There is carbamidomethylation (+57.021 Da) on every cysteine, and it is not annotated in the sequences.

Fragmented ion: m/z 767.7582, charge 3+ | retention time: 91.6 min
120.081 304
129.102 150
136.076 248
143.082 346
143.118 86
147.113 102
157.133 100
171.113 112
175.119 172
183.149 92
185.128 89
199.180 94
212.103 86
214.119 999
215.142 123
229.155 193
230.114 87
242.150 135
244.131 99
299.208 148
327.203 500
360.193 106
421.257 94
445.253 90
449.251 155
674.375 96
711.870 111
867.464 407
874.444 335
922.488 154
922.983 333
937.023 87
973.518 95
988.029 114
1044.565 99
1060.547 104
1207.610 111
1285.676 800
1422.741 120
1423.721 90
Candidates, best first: {"(carb)-VAILQPTLHPTSEELAIGNVR": 0.35}
Neutral mass: 2300.253 Da
Interpreted peaks: 175.119: y1; 445.253: y4; 1285.676: y12; 1422.741: y13; 711.870: y13++; 867.464: y16++; 988.029: y18++; 143.082: b1; 214.119: b2; 327.203: b3; 922.488: y17-H2O++; 922.983: y17-NH3++; 299.208: a3; 143.118: internal-IG-CO; 157.133: internal-AI-CO; 171.113: internal-IG; 185.128: internal-AI; 242.150: internal-LQ; 449.251: internal-PTLH

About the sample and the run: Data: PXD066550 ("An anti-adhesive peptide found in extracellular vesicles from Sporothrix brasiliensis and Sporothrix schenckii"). The sample was sourced from Sporothrix sp. Cleaved with trypsin. Fragment spectra were generated by HCD and measured on Orbitrap Exploris 480.